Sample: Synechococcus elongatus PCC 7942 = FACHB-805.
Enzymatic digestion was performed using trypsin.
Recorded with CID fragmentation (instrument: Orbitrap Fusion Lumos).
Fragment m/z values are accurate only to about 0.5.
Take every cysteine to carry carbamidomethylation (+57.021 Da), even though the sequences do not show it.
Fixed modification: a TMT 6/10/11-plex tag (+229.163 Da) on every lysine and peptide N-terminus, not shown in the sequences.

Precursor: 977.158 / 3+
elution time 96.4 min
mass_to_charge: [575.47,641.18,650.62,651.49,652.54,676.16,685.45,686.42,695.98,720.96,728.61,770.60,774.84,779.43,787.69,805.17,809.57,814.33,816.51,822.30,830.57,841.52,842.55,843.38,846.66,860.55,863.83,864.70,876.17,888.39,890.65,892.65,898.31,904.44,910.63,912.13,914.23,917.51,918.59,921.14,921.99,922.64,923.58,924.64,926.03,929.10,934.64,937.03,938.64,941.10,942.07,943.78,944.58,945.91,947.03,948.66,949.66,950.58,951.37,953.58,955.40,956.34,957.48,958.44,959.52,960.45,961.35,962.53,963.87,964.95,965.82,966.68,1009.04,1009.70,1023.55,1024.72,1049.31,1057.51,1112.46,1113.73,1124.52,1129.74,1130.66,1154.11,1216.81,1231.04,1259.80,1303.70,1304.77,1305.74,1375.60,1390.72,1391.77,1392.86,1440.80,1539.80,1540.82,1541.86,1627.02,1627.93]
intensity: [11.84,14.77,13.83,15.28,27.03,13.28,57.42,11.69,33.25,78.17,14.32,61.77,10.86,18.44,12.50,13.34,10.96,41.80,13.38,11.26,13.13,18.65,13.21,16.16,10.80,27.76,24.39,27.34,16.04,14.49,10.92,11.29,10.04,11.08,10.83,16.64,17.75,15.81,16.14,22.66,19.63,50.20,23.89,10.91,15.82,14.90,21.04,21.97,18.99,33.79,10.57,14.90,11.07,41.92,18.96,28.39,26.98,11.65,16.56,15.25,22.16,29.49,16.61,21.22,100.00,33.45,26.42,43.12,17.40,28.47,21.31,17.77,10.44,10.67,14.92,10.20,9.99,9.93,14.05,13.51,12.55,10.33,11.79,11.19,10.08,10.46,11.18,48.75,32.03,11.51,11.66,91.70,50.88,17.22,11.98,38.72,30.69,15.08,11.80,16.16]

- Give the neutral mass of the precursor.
  The expression (m/z − 1.00728) × 3 evaluates to 2928.452 Da.

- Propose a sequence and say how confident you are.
  1) TMLSFITCDAAVSPQLWQEM[Oxidation]LSR | very likely

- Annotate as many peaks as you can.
  y11 1390.72, b11++ 720.96, b12++ 770.60, b10++ 685.45, y11 M+1 1391.77, b6 922.64, y10 1303.70, b13++ 814.33, b12 1539.80, y11++ 695.98, y10 M+1 1304.77, b12 M+1 1540.82, y10++ 652.54, b6 M+1 923.58, y6 779.43, y5 651.49, b7 1023.55, y14++ 816.51, b11 1440.80, b3 575.47, b5 809.57, b7 M+1 1024.72

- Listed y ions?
  y5, y6, y10, y11 and y14.

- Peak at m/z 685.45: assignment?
  What appears at m/z 685.45 is b10++, namely the first 10 residues (TMLSFITCDA), charge 2+.

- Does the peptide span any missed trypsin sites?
  Zero.